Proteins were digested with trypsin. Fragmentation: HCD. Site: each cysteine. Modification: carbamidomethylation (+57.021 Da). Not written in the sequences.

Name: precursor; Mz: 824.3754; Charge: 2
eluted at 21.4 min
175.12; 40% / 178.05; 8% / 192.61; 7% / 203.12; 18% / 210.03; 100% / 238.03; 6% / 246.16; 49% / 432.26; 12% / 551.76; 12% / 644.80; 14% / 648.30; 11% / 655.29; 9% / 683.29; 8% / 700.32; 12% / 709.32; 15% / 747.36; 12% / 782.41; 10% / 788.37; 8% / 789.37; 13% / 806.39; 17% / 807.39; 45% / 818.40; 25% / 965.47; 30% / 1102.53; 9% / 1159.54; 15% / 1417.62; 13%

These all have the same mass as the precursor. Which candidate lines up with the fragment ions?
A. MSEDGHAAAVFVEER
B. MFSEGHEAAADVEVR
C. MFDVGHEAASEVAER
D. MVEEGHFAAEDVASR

D. Count of matched b and y ions: 1 for A, 1 for B, 1 for C and 12 for D.

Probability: 0.99
Labelled peaks:
175.12: y1
203.12: a2
432.26: y4
551.76: y10++
644.80: y12++
655.29: a6
683.29: b6
700.32: y13-H2O++
709.32: y13++
747.36: y7
818.40: y8
965.47: y9
1102.53: y10
1159.54: y11
1417.62: y13